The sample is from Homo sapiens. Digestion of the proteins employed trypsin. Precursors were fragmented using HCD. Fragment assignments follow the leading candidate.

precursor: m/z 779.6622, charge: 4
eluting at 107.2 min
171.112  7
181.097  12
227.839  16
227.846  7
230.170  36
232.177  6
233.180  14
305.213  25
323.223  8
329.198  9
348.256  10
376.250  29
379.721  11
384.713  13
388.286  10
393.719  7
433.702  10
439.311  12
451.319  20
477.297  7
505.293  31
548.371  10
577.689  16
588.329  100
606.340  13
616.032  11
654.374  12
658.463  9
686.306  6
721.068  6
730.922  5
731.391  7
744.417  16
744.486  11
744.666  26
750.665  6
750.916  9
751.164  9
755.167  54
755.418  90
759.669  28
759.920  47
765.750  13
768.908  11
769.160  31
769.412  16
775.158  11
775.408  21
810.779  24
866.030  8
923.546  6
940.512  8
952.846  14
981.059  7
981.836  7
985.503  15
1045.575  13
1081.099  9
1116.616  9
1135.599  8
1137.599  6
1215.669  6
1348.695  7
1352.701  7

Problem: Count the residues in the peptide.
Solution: Number of residues: 17.

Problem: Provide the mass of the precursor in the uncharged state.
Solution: Neutral mass: 3114.620 Da; formula: (m/z − 1.00728) × 4.

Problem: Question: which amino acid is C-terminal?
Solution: K, that is, lysine.

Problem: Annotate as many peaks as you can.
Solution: y1 (451.319), y3++ (658.463), y3+++ (439.311), y5++ (744.486), y7++ (866.030), y7+++ (577.689), y8++ (923.546), y8+++ (616.032), y9++ (981.059), y9+++ (654.374), y10++ (1045.575), y11++ (1081.099), y11+++ (721.068), y12++ (1116.616), y14++ (1215.669), y14+++ (810.779), b1 (376.250), b2 (505.293), b3 (686.306), b3-H3PO4 (588.329), a1 (348.256), a2 (477.297), parent-H3PO4++++ (755.167), parent-H2O++++ (775.158), parent-NH3++++ (775.408), whole tag (305.213), parent-H3PO4++++ M+1 (755.418)

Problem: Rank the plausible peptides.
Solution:
  (tmtpro)-AET(ph)PTAAEDDNEGDK(tmtpro)K(tmtpro)K(tmtpro), 0.90
  (tmtpro)-AETPT(ph)AAEDDNEGDK(tmtpro)K(tmtpro)K(tmtpro), 0.10
Same sequence; the site is what is uncertain.

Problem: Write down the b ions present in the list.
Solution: b1, b2 and b3.

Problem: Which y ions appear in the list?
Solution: y1, y3, y5, y7, y8, y9, y10, y11, y12 and y14.

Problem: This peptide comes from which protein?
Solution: Eukaryotic translation initiation factor 5B (EIF5B, O60841), residues 299 to 315.

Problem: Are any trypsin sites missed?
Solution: Count: 2. Location: after K15 and K16.